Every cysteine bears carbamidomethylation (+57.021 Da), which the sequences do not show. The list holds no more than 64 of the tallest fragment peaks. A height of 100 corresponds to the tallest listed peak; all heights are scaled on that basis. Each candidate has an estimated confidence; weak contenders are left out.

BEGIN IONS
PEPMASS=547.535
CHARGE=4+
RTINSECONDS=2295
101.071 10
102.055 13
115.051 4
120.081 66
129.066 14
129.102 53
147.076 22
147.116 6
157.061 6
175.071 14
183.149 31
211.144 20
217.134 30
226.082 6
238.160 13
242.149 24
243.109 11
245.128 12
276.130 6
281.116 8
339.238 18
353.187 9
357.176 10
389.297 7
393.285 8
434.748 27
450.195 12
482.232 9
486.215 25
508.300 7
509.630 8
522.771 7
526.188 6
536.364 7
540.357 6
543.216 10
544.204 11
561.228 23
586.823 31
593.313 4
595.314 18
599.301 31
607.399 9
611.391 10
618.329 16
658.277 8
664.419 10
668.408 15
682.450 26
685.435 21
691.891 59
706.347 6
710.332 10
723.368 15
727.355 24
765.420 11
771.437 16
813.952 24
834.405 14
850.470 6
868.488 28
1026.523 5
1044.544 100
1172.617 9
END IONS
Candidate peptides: {"SSGSNQPFPIKPLSESKN[Deamidated]RL": "60%", "none of these": "40%"}
Measured neutral mass: 2186.111 Da
Peak annotations:
imm. Q 101.07
imm. E 102.06
imm. F 120.08
a2 147.08
b2-H2O 157.06
b2 175.07
int(PIK) 339.24
b6-H2O 543.22
b6-NH3 544.20
b6 561.23
b7 658.28
y12(2+) 691.89
y14(2+) 813.95

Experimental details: The sample analysed here came from Homo sapiens. Sample details: extract: diGly (K-epsilon-GG) ubiquitin remnant enrichment; method: triplex SILAC (light/medium/heavy), basic reversed-phase fractionation, Q Exactive; silac mix: light DMSO, medium lenalidomide 1 uM, heavy lenalidomide 10 uM; fraction: 1. Fragmentation used: HCD.